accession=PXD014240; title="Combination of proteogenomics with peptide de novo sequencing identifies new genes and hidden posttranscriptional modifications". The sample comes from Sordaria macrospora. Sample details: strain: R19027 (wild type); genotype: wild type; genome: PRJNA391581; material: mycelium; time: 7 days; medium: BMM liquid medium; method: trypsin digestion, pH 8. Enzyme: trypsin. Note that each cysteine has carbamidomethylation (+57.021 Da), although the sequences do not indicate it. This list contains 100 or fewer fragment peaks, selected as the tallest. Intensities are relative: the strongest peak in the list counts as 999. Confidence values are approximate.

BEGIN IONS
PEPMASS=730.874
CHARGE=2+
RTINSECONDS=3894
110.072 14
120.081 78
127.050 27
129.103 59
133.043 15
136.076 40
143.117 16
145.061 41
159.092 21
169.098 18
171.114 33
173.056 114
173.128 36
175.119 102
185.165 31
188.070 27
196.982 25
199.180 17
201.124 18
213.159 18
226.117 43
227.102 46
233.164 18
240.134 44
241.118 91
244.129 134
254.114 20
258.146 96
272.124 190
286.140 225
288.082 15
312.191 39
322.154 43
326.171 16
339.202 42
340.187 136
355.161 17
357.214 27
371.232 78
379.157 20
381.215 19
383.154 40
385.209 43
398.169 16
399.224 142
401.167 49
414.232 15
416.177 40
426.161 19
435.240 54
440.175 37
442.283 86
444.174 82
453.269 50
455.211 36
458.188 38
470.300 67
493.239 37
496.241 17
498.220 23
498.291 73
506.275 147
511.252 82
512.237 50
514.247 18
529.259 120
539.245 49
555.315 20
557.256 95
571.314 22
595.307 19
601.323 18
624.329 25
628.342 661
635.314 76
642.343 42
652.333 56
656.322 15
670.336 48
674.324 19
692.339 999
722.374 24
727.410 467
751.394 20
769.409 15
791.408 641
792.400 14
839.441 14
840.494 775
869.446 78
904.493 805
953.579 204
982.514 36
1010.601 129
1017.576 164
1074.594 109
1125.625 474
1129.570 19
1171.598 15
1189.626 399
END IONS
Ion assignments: 143.117 [internal GI-CO] | 145.061 [a2] | 171.114 [internal GI] | 173.056 [b2] | 175.119 [y1] | 185.165 [internal LV-CO] | 213.159 [internal LV] | 244.129 [a3] | 254.114 [b3-H2O] | 272.124 [b3] | 286.140 [internal N[+0.9840]GI] | 322.154 [y2] | 385.209 [internal VN[+0.9840]GI] | 399.224 [internal N[+0.9840]GIL] | 416.177 [a5] | 426.161 [b5-H2O] | 435.240 [y3] | 444.174 [b5] | 506.275 [y4] | 529.259 [a6] | 539.245 [b6-H2O] | 557.256 [b6] | 628.342 [y6-CH4SO] | 635.314 [y5] | 642.343 [a7] | 652.333 [b7-H2O] | 670.336 [b7] | 674.324 [y6-H2O] | 692.339 [y6] | 727.410 [y7-CH4SO] | 751.394 [b8-H2O] | 769.409 [b8] | 791.408 [y7] | 840.494 [y8-CH4SO] | 904.493 [y8] | 953.579 [y9-CH4SO] | 1010.601 [y10-CH4SO] | 1017.576 [y9] | 1074.594 [y10] | 1125.625 [y11-CH4SO] | 1189.626 [y11]
Leading candidate: DGVN[+0.9840]GILVGEAIM[+15.9949]R
ID confidence: very high
Molecular formula: C61H105N17O22S
Calculated mass: 1459.7341 Da
Intensity explained: 78%
Protein match: Uncharacterized protein (SMACR_02229, A0A8S8ZSZ6)
Location: 173-186
Species: Sordaria macrospora
Neutral mass: 1459.733 Da
Residues the ladder does not order: D1-G2